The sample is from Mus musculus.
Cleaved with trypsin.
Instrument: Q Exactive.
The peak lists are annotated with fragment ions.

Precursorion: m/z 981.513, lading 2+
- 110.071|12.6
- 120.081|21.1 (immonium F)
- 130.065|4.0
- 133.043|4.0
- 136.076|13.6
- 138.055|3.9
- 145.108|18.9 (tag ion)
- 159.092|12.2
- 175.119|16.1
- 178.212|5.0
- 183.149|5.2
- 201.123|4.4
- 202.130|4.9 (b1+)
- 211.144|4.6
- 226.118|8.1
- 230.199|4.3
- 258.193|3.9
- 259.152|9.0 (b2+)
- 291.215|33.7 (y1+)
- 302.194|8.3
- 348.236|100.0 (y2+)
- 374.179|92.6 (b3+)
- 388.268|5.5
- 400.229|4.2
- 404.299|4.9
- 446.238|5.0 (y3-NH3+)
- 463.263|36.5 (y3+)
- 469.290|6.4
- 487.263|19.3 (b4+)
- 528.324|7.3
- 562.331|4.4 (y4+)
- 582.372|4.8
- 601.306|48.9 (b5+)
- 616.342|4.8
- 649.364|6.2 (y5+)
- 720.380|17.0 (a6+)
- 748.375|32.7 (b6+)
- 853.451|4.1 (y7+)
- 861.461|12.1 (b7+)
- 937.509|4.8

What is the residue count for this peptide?
The peptide is 16 residues long.

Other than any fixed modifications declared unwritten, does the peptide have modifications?
Affirmative: an iTRAQ 4-plex tag on the N-terminus, deamidation on N14 and an iTRAQ 4-plex tag on K16.

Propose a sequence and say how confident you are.
  (itraq4)-GGDINFLFTGFSVN(deam)GK(itraq4)	very high, 99%

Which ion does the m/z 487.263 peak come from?
Ion b4+ is the peak at m/z 487.263: the first 4 residues (GGDI), charge 1+.